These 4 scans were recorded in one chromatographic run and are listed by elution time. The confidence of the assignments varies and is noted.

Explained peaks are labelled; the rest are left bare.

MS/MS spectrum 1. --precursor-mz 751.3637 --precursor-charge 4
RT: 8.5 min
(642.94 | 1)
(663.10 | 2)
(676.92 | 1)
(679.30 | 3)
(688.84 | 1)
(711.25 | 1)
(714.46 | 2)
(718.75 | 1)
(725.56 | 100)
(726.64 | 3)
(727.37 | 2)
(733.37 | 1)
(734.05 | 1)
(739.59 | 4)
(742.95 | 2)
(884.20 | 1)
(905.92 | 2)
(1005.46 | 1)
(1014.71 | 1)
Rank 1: unknown
Measured neutral mass: 3001.426 Da

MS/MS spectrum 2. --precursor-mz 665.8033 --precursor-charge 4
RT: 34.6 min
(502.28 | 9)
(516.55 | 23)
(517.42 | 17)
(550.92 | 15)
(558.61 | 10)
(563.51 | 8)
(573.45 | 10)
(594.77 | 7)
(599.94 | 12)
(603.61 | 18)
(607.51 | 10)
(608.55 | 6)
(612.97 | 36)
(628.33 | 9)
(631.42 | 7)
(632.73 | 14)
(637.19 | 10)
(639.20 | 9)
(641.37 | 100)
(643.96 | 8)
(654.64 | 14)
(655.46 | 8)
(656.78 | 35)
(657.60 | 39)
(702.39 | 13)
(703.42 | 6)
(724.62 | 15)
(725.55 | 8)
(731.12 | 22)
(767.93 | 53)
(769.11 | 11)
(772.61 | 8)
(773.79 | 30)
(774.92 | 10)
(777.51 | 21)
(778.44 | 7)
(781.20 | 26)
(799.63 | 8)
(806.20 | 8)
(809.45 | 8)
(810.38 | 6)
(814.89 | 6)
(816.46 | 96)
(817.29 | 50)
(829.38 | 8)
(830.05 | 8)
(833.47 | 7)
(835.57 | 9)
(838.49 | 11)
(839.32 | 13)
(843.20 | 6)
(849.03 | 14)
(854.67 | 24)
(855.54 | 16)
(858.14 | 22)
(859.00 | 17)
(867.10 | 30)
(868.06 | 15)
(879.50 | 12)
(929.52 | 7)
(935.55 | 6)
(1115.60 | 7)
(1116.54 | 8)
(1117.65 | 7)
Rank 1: no confident match
Measured neutral mass: 2659.184 Da

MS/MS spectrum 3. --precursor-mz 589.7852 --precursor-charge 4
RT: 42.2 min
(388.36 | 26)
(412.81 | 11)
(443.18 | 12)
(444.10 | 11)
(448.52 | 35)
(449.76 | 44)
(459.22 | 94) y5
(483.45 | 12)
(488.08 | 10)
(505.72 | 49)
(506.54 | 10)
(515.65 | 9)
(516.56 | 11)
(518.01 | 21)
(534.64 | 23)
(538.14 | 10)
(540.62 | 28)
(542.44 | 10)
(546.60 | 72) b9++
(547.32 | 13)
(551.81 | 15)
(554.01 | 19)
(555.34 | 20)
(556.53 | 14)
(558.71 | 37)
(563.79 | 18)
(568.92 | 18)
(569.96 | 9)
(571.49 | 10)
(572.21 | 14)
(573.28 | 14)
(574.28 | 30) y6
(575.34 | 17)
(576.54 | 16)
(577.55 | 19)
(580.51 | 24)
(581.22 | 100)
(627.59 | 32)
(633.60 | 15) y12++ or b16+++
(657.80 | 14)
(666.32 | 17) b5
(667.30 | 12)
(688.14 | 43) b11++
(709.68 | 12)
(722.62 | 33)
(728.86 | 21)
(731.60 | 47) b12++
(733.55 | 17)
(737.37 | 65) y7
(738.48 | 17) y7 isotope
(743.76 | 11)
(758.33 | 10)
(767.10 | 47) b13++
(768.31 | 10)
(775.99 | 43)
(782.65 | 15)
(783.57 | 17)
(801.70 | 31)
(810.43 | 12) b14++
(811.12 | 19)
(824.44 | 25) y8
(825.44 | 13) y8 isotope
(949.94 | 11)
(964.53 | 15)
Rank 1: (cam)-DIKHDPSLQPWSASYDPGSAK
Reliability: less likely
Competing matches: DIKH(cam)DPSLQPWSASYDPGSAK [less likely]; DIKHD(cam)PSLQPWSASYDPGSAK [less likely]; D(cam)IKHDPSLQPWSASYDPGSAK [less likely]
The doubt is over which residue is modified.
Measured neutral mass: 2355.112 Da

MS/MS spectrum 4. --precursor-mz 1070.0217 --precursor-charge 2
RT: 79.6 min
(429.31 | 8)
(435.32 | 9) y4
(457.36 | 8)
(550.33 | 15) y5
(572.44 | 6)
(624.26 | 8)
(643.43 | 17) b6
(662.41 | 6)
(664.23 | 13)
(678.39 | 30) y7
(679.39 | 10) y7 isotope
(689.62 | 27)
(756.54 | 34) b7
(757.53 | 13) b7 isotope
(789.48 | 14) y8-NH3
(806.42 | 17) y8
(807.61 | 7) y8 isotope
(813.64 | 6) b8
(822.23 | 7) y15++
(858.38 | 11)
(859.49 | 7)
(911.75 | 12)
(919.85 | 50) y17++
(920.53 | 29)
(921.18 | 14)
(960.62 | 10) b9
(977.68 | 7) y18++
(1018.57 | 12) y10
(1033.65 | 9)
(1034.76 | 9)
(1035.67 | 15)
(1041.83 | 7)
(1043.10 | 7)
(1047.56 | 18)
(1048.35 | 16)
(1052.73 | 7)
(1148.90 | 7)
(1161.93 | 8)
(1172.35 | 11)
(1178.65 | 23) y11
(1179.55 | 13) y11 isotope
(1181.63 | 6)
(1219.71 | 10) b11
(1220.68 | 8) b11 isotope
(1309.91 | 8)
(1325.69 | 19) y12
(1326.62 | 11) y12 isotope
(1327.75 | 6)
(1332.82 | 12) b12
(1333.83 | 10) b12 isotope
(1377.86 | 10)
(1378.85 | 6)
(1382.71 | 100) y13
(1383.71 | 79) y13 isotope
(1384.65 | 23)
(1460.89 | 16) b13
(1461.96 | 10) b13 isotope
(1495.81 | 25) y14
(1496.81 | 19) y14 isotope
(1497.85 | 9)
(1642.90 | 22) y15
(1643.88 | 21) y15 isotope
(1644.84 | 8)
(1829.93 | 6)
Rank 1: LADPVFIGFC(cam)VLQGADC(cam)GAK at M+1
Reliability: highly likely
Competing matches: none in contention
Modifications: carbamidomethylation on C10 and carbamidomethylation on C17
Calculated mass: 2137.0336 Da
Share of listed intensity explained: 65%
Bonds covered: 13 of 19
Measured neutral mass: 2138.029 Da (M+1 peak)
Order taken from the database: L1-A2, P4-V5, G14-A15, C17-K20

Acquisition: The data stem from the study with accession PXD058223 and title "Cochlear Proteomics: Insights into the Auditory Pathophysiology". Species of origin: Mus musculus. Sample conditions: strain: BALB/c; material: cochlea. Digestion of the proteins employed trypsin. The instrument was LTQ Orbitrap Velos, and the fragmentation method was CID. Fragment m/z values are accurate only to about 0.5.